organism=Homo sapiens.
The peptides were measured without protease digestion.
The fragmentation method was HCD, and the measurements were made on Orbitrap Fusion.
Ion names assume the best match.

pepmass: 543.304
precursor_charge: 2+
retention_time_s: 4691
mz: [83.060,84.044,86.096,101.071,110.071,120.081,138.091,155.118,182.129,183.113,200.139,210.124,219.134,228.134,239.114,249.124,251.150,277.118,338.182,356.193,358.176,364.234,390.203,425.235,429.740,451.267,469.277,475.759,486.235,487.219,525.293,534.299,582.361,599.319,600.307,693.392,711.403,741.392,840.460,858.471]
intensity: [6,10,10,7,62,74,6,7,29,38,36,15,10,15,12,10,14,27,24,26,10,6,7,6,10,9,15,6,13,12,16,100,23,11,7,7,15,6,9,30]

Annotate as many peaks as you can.
219.134 [y2], 356.193 [y3], 469.277 [y4], 582.361 [y5], 711.403 [y6], 858.471 [y7], 429.740 [y7²⁺], 228.134 [b2], 338.182 [y3-H2O], 451.267 [y4-H2O], 693.392 [y6-H2O], 840.460 [y7-H2O], 210.124 [b2-H2O], 358.176 [b3-NH3], 486.235 [b4-H2O], 487.219 [b4-NH3], 599.319 [b5-H2O], 600.307 [b5-NH3], 425.235 [b7-H2O²⁺], 475.759 [b8-H2O²⁺], 101.071 [a1], 200.139 [a2], 534.299 [prec-H2O²⁺], 239.114 [int(HT)], 249.124 [int(FE-CO)], 251.150 [int(LH)], 277.118 [int(FE)], 364.234 [int(LLH)], 390.203 [int(FEL)], 84.044 [imm. E-H2O], 86.096 [imm. L/I], 110.071 [imm. H], 120.081 [imm. F]

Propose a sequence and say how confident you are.
QVFELLHTV
Match probability: 99%

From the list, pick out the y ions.
y2, y3, y4, y5, y6 and y7.